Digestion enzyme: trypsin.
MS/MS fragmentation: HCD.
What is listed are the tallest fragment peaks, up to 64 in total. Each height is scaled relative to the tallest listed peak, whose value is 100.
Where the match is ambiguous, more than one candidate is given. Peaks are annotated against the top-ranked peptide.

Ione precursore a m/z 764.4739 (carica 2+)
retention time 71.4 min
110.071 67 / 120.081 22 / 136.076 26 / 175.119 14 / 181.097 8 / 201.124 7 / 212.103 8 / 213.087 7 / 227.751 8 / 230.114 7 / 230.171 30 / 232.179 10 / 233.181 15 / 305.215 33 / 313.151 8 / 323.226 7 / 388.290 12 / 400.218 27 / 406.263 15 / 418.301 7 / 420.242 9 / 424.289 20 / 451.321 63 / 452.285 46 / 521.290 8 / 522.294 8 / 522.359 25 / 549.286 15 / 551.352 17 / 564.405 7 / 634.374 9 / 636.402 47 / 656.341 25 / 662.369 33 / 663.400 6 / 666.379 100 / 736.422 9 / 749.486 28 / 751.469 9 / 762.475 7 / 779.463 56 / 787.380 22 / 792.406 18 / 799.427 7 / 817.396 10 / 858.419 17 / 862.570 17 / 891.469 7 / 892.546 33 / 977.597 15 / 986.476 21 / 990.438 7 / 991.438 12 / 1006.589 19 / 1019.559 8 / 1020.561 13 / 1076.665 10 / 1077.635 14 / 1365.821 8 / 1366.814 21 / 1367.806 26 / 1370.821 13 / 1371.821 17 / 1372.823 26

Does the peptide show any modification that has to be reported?
Yes. What should be reported: a TMTpro tag on the N-terminus and a TMTpro tag on K8.

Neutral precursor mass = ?
1526.933 Da, obtained as 2 × (m/z − 1.00728).

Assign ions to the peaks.
120.08 = Imm-F, 305.22 = whole tag, 424.29 = a(1), 451.32 = y(1), 452.29 = b(1), 522.36 = y(2), 551.35 = b(2), 636.40 = y(3), 666.38 = b(3), 749.49 = y(4), 751.47 = a(4), 779.46 = b(4), 862.57 = y(5), 892.55 = b(5), 977.60 = y(6), 1006.59 = b(6), 1076.67 = y(7), 1077.64 = b(7)

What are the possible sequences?
[TMTpro]-FVDIINAK[TMTpro]
Confidence: confident, 99%